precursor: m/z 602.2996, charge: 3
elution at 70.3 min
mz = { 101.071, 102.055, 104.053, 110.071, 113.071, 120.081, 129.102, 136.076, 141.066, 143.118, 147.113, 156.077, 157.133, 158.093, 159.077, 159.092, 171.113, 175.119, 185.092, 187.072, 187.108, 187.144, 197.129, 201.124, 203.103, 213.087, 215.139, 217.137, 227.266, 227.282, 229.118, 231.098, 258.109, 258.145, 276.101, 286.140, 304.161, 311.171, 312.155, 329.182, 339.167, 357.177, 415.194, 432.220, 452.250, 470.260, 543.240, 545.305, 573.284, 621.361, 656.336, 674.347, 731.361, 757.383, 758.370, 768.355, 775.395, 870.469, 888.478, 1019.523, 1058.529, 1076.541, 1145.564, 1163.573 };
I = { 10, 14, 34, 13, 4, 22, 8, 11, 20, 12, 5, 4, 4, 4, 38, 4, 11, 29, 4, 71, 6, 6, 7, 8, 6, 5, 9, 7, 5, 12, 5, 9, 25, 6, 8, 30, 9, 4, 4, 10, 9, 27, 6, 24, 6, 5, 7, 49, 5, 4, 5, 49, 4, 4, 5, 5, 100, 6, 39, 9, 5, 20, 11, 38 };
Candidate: GEVADAVSGMLTELQER
P(correct): 0.99
Mods: none | Molecular formula: C74H125N21O29S | Precursor error: +5.4 ppm | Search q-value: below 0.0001 | Neutral mass: 1803.877 Da | Stretches of unproven order: G1-E2, D5-A6
Interpreted peaks:
immonium Q: 101.071
immonium E: 102.055
immonium M: 104.053
internal VA-28: 143.118
y1-17: 158.093
a2: 159.077
internal VA: 171.113
y1: 175.119
b2: 187.072
internal VS: 187.108
internal LT-28: 187.144
internal LT-18: 197.129
internal EV-28: 201.124
internal TE-28: 203.103
internal TE-18: 213.087
internal LT: 215.139
internal EV: 229.118
internal TE: 231.098
internal QE: 258.109
a3: 258.145
internal SGM: 276.101
b3: 286.140
y2: 304.161
a4: 329.182
b4-18: 339.167
b4: 357.177
y3-17: 415.194
y3: 432.220
b6: 543.240
y4: 545.305
y10-18(2+): 573.284
y5-18: 656.336
y5: 674.347
y6-18: 757.383
y6-17: 758.370
b9-18: 768.355
y6: 775.395
y7-18: 870.469
y7: 888.478
y8: 1019.523
y9-18: 1058.529
y9: 1076.541
y10-18: 1145.564
y10: 1163.573

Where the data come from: Protease: trypsin. Ion dissociation was performed by HCD.